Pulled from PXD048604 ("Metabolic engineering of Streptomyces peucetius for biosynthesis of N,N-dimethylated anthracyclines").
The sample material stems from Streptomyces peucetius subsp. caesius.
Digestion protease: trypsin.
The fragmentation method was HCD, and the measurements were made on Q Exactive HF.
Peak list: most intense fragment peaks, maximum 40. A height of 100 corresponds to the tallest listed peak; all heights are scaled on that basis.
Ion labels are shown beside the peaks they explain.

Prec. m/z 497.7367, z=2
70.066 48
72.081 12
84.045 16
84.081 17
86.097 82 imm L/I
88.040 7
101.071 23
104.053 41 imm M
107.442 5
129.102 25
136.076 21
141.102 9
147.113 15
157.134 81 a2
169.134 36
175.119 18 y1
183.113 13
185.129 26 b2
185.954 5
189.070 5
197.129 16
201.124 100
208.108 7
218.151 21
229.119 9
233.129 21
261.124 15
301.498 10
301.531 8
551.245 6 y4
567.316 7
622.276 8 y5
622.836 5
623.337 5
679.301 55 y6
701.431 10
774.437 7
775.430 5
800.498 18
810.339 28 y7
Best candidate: ALMGANMMR
Match probability: 99%
Elemental formula: C39H71N13O11S3
Theoretical neutral mass: 993.4558 Da
Precursor error: +3.0 ppm
Intensity explained: 40%
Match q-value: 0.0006
Protein: DNA-directed RNA polymerase subunit beta (rpoB, A0ABY6IC83)
Location: 591-599
Species: Streptomyces peucetius
Observed mass: 993.459 Da
Order taken from the database: A1-L2, N6-M8